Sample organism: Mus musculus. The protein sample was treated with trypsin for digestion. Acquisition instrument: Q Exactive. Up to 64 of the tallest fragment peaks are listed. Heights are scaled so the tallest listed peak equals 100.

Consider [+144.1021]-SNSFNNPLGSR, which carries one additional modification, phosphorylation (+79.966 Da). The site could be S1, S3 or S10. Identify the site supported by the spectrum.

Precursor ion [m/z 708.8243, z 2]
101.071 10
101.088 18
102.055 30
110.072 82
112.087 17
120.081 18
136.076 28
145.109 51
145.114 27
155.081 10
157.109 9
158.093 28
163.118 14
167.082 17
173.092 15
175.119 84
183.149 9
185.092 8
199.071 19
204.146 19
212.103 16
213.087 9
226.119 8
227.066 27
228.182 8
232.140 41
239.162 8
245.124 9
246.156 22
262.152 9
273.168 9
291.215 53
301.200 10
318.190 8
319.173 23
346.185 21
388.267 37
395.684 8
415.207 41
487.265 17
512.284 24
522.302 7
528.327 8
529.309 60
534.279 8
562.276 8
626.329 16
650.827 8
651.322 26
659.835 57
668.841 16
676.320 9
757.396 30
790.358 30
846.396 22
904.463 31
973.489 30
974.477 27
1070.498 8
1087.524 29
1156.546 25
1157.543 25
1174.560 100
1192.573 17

Answer: S3 ([+144.1021]-SNS[+79.9663]FNNPLGSR). Placement on S3 fits b1 at 232.140 and b2 at 346.185; placement on S1 does not. The ions y5 at 529.309, y7 at 757.396 and y8 at 904.463 fit S3 and not S10.

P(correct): 99%
Fragment assignments: {"175.119": "y1", "262.152": "y2", "319.173": "y3", "529.309": "y5", "757.396": "y7", "904.463": "y8", "232.140": "b1", "346.185": "b2", "157.109": "y1-H2O", "158.093": "y1-NH3", "245.124": "y2-NH3", "512.284": "y5-NH3", "626.329": "y6-NH3", "973.489": "y9-H3PO4", "1087.524": "y10-H3PO4", "415.207": "b3-H3PO4", "562.276": "b4-H3PO4", "676.320": "b5-H3PO4", "790.358": "b6-H3PO4", "204.146": "a1", "318.190": "a2", "659.835": "p-H3PO4 2+", "212.103": "int NP", "112.087": "imm. R-NH3", "120.081": "imm. F", "145.109": "tag ion"}